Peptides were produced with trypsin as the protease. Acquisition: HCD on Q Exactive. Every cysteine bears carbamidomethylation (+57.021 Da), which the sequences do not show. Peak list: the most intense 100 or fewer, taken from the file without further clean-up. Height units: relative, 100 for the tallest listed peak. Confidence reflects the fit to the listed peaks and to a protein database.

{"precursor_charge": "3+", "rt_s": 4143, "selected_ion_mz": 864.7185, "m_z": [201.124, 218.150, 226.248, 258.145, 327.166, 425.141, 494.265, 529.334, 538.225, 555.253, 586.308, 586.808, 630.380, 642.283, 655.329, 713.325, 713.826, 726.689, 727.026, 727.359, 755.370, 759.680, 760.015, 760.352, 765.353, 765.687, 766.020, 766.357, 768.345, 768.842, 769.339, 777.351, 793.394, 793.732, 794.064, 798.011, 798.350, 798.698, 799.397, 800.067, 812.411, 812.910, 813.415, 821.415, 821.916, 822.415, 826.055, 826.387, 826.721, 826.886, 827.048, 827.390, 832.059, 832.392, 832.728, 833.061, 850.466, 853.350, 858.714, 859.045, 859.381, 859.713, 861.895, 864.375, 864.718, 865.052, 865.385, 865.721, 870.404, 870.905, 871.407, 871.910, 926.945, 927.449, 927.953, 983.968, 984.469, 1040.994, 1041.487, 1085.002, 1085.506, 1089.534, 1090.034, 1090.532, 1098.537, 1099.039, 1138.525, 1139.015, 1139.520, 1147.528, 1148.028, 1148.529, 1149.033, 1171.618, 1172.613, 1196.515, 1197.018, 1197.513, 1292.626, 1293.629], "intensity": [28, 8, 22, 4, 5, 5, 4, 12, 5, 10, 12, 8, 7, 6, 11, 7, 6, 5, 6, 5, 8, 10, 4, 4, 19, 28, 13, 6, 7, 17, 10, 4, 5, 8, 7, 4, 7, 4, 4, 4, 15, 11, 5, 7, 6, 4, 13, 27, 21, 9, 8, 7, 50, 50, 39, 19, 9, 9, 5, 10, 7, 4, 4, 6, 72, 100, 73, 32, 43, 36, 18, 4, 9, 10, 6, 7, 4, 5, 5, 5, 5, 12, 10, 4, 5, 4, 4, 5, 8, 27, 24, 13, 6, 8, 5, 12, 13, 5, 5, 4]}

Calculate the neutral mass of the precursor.
2591.134 Da, where the mass equals 3 times (m/z − 1.00728).

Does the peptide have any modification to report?
Yes, this peptide carries phosphorylation on S4 and phosphorylation on S13.

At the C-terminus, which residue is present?
Lysine, symbol K.

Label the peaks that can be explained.
201.12 b2+; 218.15 y2+; 258.15 b3+; 327.17 b4-H3PO4+; 425.14 b4+; 494.27 y9++; 529.33 y5+; 586.31 y11++; 586.81 y11++ M+1; 630.38 y6+; 642.28 b7-H3PO4+; 713.33 y13++; 713.83 y13++ M+1; 755.37 b8-H3PO4+; 768.35 y14-H2O++; 768.84 y14-NH3++; 769.34 y14-NH3++ M+1; 777.35 y14++; 798.01 y22+++; 798.35 y22+++ M+1; 821.42 y16-H3PO4++; 821.92 y16-H3PO4++ M+1; 822.42 y16-H3PO4++ M+2; 832.06 p-H3PO4+++; 832.39 p-H3PO4+++ M+1; 832.73 p-H3PO4+++ M+2; 833.06 p-H3PO4+++ M+3; 850.47 y8+; 853.35 b8+; 858.71 p-H2O+++; 859.05 p-NH3+++; 859.38 p-NH3+++ M+1; 859.71 p-NH3+++ M+2; 861.90 y16-NH3++; 864.72 p+++; 865.05 p+++ M+1; 865.39 p+++ M+2; 865.72 p+++ M+3; 870.40 y16++; 870.91 y16++ M+1; 871.41 y16++ M+2; 871.91 y16++ M+3; 926.95 y17++; 927.45 y17++ M+1; 927.95 y17++ M+2; 983.97 y18++; 984.47 y18++ M+1; 1040.99 y19++; 1041.49 y19++ M+1; 1147.53 y22-H3PO4++; 1148.03 y22-H3PO4++ M+1; 1148.53 y22-H3PO4++ M+2; 1149.03 y22-H3PO4++ M+3; 1171.62 y11+; 1172.61 y11+ M+1; 1196.52 y22++; 1197.02 y22++ M+1; 1197.51 y22++ M+2

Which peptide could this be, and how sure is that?
TVGS(+79.97)SNNISVQSS(+79.97)PSHGYTPTIAK (confidence 0.90); TVGSS(+79.97)NNISVQSS(+79.97)PSHGYTPTIAK (confidence 0.10)
Localization is not certain.